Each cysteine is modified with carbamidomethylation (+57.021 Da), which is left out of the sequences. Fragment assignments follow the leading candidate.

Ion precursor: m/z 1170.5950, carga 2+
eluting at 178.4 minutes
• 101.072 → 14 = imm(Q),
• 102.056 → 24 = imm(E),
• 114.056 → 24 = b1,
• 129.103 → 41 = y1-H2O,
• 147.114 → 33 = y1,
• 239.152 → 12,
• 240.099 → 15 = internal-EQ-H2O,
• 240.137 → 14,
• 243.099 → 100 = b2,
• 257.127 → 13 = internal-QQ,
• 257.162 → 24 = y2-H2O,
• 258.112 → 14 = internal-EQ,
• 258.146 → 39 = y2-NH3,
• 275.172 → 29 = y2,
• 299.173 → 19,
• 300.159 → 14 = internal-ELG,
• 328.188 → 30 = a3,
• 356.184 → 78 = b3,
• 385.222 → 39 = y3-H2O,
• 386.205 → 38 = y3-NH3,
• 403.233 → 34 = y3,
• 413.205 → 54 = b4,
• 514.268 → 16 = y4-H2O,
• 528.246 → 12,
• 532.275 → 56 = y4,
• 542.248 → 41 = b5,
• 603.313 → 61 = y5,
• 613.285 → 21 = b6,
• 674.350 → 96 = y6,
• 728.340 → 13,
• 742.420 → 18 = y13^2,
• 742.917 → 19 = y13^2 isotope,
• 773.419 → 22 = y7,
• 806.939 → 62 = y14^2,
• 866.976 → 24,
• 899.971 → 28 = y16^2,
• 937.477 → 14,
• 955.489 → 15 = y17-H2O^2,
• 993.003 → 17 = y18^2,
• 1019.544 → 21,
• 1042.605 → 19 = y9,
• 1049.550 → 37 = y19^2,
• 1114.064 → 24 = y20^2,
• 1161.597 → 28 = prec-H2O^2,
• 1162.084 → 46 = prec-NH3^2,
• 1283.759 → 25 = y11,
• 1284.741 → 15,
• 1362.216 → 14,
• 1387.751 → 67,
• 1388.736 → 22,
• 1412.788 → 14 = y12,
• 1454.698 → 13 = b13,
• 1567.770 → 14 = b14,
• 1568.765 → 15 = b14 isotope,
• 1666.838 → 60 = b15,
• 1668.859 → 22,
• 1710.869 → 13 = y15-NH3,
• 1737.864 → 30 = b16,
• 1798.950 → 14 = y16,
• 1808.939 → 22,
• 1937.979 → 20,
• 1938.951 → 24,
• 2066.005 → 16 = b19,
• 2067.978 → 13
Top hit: [Acetyl]-AELGEADEAELQRLVAAEQQK
Confidence: 0.99
Modified residues: acetylation on the N-terminus
Formula: C98H162N28O38
Theoretical neutral mass: 2339.1605 Da
Precursor mass error: +6.4 ppm
Explained intensity: 81%
Backbone bonds with an ion: 19 of 20
From protein: Mitochondrial import inner membrane translocase subunit Tim8 B (TIMM8B, Q9Y5J9)
Protein's organism: Homo sapiens

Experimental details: Origin (species): Homo sapiens. Sample conditions: method: Q Exactive, LC-MS/MS. enzyme=trypsin. MS/MS fragmentation: HCD.